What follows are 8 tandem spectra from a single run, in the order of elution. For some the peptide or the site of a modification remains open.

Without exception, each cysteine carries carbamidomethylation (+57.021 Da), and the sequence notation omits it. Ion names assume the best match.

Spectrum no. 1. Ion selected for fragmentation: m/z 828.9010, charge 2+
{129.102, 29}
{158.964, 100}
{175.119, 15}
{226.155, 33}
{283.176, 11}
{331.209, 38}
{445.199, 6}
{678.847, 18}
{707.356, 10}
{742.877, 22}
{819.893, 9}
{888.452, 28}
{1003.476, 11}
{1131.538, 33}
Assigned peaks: 175.12 is y1 +R, 331.21 is y3 +GV, 888.45 is y9, 1003.48 is y10 +D, 1131.54 is y12 +GA, 678.85 is y14++ +PK, 707.36 is y15++ +G, 742.88 is y16++ +A, 819.89 is p-H2O++, 226.16 is PK internal, 283.18 is GPK internal
Proposed sequence: GDAGPKGADGSP[+15.9949]GKDGVR
Probability correct: 35%
Also possible: -

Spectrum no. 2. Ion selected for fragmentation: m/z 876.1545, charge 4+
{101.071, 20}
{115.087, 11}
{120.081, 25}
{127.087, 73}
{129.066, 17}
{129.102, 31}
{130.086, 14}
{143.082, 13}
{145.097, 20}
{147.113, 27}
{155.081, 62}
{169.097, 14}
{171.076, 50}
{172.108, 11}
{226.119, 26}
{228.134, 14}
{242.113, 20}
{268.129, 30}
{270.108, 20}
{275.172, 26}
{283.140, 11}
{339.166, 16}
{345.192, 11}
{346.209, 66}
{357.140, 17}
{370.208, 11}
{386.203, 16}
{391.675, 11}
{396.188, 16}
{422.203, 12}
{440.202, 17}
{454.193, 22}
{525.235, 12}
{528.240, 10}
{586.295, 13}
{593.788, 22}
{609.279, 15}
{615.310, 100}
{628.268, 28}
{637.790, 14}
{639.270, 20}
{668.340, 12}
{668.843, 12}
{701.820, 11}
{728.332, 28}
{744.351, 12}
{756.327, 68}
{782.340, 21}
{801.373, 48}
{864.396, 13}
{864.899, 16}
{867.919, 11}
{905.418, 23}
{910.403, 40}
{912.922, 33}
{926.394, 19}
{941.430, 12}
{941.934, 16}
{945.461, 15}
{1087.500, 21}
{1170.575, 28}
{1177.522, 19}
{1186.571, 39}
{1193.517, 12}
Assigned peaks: 147.11 is y1 +K, 275.17 is y3 +GA, 346.21 is y4 +A, 615.31 is y7 +PGD, 744.35 is y8 +E, 801.37 is y9 +G, 1170.58 is y13, 912.92 is y20++, 941.43 is y21++ +G, 1087.50 is y36+++, 129.07 is b2 +GA, 242.11 is b3 +P[+15.9949], 756.33 is b8, 910.40 is b10 +PG, 1177.52 is b13 +PP[+15.9949]G, 637.79 is b14++ +P, 701.82 is b16++ +AG, 129.10 is y1-H2O, 130.09 is y1-NH3, 609.28 is b7-H2O, 101.07 is a2, 728.33 is a8, 127.09 is PG-CO internal, 143.08 is P[+15.9949]G-CO internal, 155.08 is PG internal, 169.10 is PA internal, 171.08 is P[+15.9949]G internal, 226.12 is GPA internal, 268.13 is GPP[+15.9949] internal, 270.11 is PGD internal, 283.14 is GPAG internal, 339.17 is P[+15.9949]GPA internal, 357.14 is AP[+15.9949]GD internal, 370.21 is P[+15.9949]GAK internal, 386.20 is AKGE internal, 396.19 is P[+15.9949]GPAG internal, 422.20 is PGPP[+15.9949]G internal, 628.27 is P[+15.9949]GDRGE internal, 120.08 is Imm-F, 941.93 is y21++ isotope
Proposed sequence: GAP[+15.9949]GDRGEPGPP[+15.9949]GPAGFAGP[+15.9949]P[+15.9949]GADGQP[+15.9949]GAKGEPGDAGAK
Probability correct: 15%
Also possible: GAP[+15.9949]GDRGEPGPP[+15.9949]GPAGFAGPP[+15.9949]GADGQP[+15.9949]GAKGEP[+15.9949]GDAGAK, 15%
These differ only in where the modification sits.

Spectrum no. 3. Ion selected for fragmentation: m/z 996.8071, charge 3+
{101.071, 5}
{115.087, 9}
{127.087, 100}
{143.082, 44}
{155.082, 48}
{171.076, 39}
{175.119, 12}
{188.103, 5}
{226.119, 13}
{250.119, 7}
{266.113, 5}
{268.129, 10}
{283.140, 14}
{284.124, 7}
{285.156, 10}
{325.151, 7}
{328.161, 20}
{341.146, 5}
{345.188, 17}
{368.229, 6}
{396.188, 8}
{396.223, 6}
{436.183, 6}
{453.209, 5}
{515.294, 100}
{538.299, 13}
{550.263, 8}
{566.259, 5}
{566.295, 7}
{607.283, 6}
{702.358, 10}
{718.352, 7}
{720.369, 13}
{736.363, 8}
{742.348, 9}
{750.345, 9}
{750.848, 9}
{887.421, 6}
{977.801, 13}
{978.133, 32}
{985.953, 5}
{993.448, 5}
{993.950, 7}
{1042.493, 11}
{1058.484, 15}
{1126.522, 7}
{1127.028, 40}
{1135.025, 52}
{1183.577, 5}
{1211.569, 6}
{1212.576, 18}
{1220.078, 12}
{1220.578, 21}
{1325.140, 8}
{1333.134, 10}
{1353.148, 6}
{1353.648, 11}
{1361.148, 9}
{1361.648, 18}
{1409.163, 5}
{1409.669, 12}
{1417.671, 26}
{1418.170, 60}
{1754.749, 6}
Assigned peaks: 175.12 is y1 +R, 345.19 is y3 +P[+15.9949]G, 515.29 is y5 +GL, 887.42 is y9, 1058.48 is y11 +GN, 750.35 is y15++, 993.45 is y21++, 1135.03 is y24++ +P[+15.9949]GL, 1220.08 is y26++ +GL, 1361.15 is y29++ +GPQ, 1417.67 is y30++ +P[+15.9949], 977.80 is y31+++ +P, 155.08 is b2 +GP, 268.13 is b3 +P[+15.9949], 325.15 is b4 +G, 550.26 is b6 +PQ, 607.28 is b7 +G, 720.37 is b8 +L, 328.16 is y3-NH3, 1126.52 is y24-NH3++, 1211.57 is y26-NH3++, 1409.16 is y30-NH3++, 250.12 is b3-H2O, 702.36 is b8-H2O, 1042.49 is b23-H2O++, 127.09 is a2, 143.08 is P[+15.9949]G-CO internal, 171.08 is P[+15.9949]G internal, 226.12 is PQ internal, 283.14 is GPQ internal, 396.19 is P[+15.9949]GPQ internal, 396.22 is PQGL internal, 453.21 is P[+15.9949]GPQG internal, 566.30 is P[+15.9949]GPQGL internal, 101.07 is Imm-Q, 750.85 is y15++ isotope, 978.13 is y31+++ isotope, 993.95 is y21++ isotope, 1220.58 is y26++ isotope, 1361.65 is y29++ isotope, 1409.67 is y30-NH3++ isotope, 1418.17 is y30++ isotope
Proposed sequence: GPP[+15.9949]GPQGLP[+15.9949]GLAGTAGEP[+15.9949]GRDGNP[+15.9949]GSDGLP[+15.9949]GR
Probability correct: 35%
Also possible: -

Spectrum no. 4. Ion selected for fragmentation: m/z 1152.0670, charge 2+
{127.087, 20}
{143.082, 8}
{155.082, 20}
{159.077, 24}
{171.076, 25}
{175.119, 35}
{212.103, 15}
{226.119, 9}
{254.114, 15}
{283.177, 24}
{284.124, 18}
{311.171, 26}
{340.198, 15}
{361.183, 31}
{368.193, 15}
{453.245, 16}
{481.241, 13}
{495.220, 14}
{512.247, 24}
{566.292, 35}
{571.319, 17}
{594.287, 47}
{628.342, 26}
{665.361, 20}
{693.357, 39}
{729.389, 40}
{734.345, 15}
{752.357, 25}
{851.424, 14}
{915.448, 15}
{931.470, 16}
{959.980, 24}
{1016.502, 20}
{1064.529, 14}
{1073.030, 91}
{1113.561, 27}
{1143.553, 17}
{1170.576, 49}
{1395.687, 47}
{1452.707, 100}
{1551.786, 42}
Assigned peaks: 175.12 is y1 +R, 361.18 is y3 +GE, 571.32 is y5 +PI, 628.34 is y6 +G, 729.39 is y7 +T, 915.45 is y9 +GE, 1016.50 is y10 +T, 1113.56 is y11 +P, 1170.58 is y12 +G, 1395.69 is y14 +PQ, 1452.71 is y15 +G, 1551.79 is y16 +V, 931.47 is y20++, 959.98 is y21++ +G, 1073.03 is y23++ +P[+15.9949]P[+15.9949], 159.08 is b2 +TG, 752.36 is b9, 851.42 is b10 +V, 254.11 is b3-H2O, 734.35 is b9-H2O, 1143.55 is p-NH3++, 127.09 is GP-CO internal, 143.08 is GP[+15.9949]-CO internal, 155.08 is GP internal, 171.08 is GP[+15.9949] internal, 212.10 is GPG internal, 226.12 is PQ internal, 284.12 is GP[+15.9949]P[+15.9949] internal, 311.17 is PGGV internal, 481.24 is PQGPT internal, 495.22 is P[+15.9949]P[+15.9949]GPGG internal
Proposed sequence: TGP[+15.9949]P[+15.9949]GPGGVVGPQGPTGETGPIGER
Probability correct: 55%
Also possible: TGPP[+15.9949]GP[+15.9949]GGVVGPQGPTGETGPIGER, 15%
These differ only in where the modification sits.

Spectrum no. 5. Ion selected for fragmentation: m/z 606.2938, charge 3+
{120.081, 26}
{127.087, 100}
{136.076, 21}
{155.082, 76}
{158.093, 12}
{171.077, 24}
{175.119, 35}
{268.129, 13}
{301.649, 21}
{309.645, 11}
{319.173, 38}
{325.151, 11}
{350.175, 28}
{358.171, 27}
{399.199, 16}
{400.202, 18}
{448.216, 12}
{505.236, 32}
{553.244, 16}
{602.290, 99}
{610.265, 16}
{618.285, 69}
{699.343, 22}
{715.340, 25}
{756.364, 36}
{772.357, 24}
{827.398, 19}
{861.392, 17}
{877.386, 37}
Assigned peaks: 175.12 is y1 +R, 319.17 is y3 +SG, 448.22 is y4 +E, 505.24 is y5 +G, 602.29 is y6 +P, 301.65 is y6++, 699.34 is y7 +P, 350.18 is y7++, 756.36 is y8 +G, 827.40 is y9 +A, 155.08 is b2 +GP, 268.13 is b3 +P[+15.9949], 325.15 is b4 +G, 553.24 is b6 +PM, 610.27 is b7 +G, 877.39 is b10 +PP[+15.9949]G, 158.09 is y1-NH3, 127.09 is a2, 171.08 is P[+15.9949]G internal
Proposed sequence: GPP[+15.9949]GPMGPP[+15.9949]GLAGPPGESGR
Probability correct: 60%
Also possible: -

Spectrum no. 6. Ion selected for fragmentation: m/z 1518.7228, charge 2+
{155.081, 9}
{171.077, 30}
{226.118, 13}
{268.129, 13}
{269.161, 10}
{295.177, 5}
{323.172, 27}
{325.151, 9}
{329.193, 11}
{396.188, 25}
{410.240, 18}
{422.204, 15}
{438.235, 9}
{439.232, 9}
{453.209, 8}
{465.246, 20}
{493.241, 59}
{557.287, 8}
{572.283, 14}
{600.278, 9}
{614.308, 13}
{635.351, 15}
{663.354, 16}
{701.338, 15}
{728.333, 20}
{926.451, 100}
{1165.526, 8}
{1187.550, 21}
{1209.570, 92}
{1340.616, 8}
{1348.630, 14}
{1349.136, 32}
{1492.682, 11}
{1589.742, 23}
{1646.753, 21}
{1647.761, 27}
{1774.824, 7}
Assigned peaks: 329.19 is y3 +GPR, 557.29 is y5 +PM, 614.31 is y6 +G, 701.34 is y7 +S, 926.45 is y10 +PGA, 1209.57 is y13 +PGE, 1492.68 is y16 +PGE, 1589.74 is y17 +P, 1646.75 is y18 +G, 1774.82 is y19 +Q, 1187.55 is y25++, 1348.63 is y29++, 438.24 is b5, 323.17 is b4-H2O, 410.24 is a5, 155.08 is GP internal, 171.08 is P[+15.9949]G internal, 226.12 is PQ internal, 268.13 is P[+15.9949]GP internal, 396.19 is P[+15.9949]GPQ internal, 422.20 is P[+15.9949]GPPG internal, 453.21 is P[+15.9949]GPQG internal, 493.24 is P[+15.9949]GPPGA internal, 600.28 is P[+15.9949]GPQGF internal, 1349.14 is y29++ isotope, 1647.76 is y18 isotope
Proposed sequence: GLP[+15.9949]GPPGAP[+15.9949]GPQGFQGPPGEPGEPGASGPMGPR
Probability correct: 35%
Also possible: -

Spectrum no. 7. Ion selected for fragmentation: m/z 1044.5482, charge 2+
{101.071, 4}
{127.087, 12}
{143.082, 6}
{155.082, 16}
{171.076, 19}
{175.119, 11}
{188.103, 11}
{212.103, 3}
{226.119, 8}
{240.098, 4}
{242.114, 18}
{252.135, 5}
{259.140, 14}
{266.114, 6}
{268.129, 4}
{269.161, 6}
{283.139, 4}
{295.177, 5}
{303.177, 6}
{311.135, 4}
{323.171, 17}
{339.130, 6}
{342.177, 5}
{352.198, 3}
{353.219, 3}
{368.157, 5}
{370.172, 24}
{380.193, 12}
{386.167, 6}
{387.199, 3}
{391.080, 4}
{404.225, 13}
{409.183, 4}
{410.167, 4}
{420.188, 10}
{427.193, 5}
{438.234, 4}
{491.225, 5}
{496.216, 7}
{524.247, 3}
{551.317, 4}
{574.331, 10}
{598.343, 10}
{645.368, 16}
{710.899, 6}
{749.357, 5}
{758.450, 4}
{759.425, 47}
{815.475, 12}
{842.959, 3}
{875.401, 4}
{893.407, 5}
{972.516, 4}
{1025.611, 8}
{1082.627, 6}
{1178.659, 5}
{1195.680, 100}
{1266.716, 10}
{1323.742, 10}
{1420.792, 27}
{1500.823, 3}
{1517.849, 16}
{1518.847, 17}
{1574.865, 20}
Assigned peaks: 175.12 is y1 +R, 303.18 is y3 +GA, 404.23 is y4 +T, 574.33 is y6 +GI, 645.37 is y7 +A, 758.45 is y8 +I, 815.48 is y9 +G, 1025.61 is y11 +PL, 1082.63 is y12 +G, 1195.68 is y13 +P[+15.9949], 598.34 is y13++, 1266.72 is y14 +A, 1323.74 is y15 +G, 1420.79 is y16 +P, 710.90 is y16++, 1517.85 is y17 +P, 759.43 is y17++, 1574.87 is y18 +G, 972.52 is y22++, 386.17 is b5, 893.41 is b11, 387.20 is y4-NH3, 1178.66 is y13-NH3, 1500.82 is y17-NH3, 842.96 is y19-H2O++, 240.10 is b3-H2O, 368.16 is b5-H2O, 496.22 is b6-H2O, 875.40 is b11-H2O, 127.09 is GP-CO internal, 143.08 is P[+15.9949]G-CO internal, 155.08 is GP internal, 171.08 is P[+15.9949]G internal, 226.12 is PGA internal, 242.11 is P[+15.9949]GA internal, 252.14 is GPP internal, 268.13 is P[+15.9949]GP internal, 283.14 is QGP internal, 323.17 is PPGA internal, 370.17 is P[+15.9949]GAQ internal, 380.19 is QGPP internal, 427.19 is P[+15.9949]GAQG internal, 438.23 is P[+15.9949]GPLG internal, 524.25 is P[+15.9949]GAQGP internal, 551.32 is P[+15.9949]GPLGI internal, 101.07 is Imm-Q, 1518.85 is y17 isotope
Proposed sequence: GSP[+15.9949]GAQGPPGAP[+15.9949]GPLGIAGITGAR
Probability correct: 75%
Also possible: -

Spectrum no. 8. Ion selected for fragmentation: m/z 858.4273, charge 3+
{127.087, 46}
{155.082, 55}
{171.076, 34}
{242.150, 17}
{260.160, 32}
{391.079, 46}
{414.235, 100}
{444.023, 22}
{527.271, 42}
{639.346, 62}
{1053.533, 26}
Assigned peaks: 260.16 is y2 +P[+15.9949]K, 414.24 is y4 +PG, 639.35 is y7 +PGA, 1053.53 is y11, 527.27 is y11++, 242.15 is y2-H2O, 127.09 is GP-CO internal, 155.08 is GP internal, 171.08 is P[+15.9949]G internal
Proposed sequence: GSDGSVGPVGPAGPIGSAGPP[+15.9949]GFPGAPGP[+15.9949]K
Probability correct: 30%
Also possible: GSDGSVGPVGPAGPIGSAGPP[+15.9949]GFPGAP[+15.9949]GPK, 5%
These differ only in where the modification sits.

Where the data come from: The sample material stems from Homo sapiens. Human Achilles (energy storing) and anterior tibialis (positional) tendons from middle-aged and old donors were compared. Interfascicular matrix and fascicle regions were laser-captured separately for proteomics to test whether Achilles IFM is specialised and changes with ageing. Sample conditions: material: Achilles tendon; extract: fascicle (laser capture). Protease used: trypsin. Acquisition instrument: Q Exactive.